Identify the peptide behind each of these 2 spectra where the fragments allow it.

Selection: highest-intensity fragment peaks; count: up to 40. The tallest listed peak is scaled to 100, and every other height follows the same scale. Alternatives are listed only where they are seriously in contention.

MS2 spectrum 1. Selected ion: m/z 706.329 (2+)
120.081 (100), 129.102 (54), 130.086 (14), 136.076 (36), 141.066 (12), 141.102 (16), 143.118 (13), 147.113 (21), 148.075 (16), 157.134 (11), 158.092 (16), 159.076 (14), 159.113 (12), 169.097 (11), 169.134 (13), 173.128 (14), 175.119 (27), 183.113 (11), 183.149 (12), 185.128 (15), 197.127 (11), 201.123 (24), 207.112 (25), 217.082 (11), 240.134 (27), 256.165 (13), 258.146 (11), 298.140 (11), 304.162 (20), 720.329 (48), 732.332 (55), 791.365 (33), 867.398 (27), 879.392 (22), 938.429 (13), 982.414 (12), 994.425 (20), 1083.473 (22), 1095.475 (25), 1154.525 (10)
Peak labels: imm(F) = 120.081, y7 = 791.365, b3-H2O = 240.134, b2 = 159.076, y8 = 938.429, b2-H2O = 141.066, b3 = 258.146, y10 = 1154.525
Proposed peptides:
1. GTVTDFPGFDERA	0.75

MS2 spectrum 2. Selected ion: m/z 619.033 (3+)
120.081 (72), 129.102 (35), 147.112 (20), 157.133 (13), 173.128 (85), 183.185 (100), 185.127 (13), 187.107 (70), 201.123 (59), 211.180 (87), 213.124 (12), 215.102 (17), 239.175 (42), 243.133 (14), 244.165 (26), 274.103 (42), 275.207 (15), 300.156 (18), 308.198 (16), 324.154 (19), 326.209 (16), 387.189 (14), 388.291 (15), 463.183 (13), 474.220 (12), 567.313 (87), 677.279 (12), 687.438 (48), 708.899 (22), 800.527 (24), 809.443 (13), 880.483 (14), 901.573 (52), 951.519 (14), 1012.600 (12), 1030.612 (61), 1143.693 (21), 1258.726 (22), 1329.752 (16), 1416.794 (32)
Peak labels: b14 = 1416.794, b14 2+ = 708.899, b13 = 1329.752, y3-H2O = 308.198, y3 = 326.209, b9 = 951.519, b2 = 185.127, a2 = 157.133, y2 = 213.124
Proposed peptides:
1. ALEKEPVPSALPPSLIPP	0.55

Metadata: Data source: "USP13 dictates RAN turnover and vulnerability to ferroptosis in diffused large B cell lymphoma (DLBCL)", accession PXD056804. The sample under study is from Homo sapiens. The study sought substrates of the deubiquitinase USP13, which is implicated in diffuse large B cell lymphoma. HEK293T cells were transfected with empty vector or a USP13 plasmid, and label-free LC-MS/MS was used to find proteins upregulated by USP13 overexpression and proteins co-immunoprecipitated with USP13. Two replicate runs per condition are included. HEK293T lysates or USP13 co-IP beads were reduced (DTT), alkylated (IAM), trypsin digested and desalted. Label-free nanoLC (Easy-nLC1200, C18, 66 min gradient) on a Q Exactive with HCD, MaxQuant search. Enzyme: trypsin. Instrument used: Q Exactive. Fragmentation used: HCD.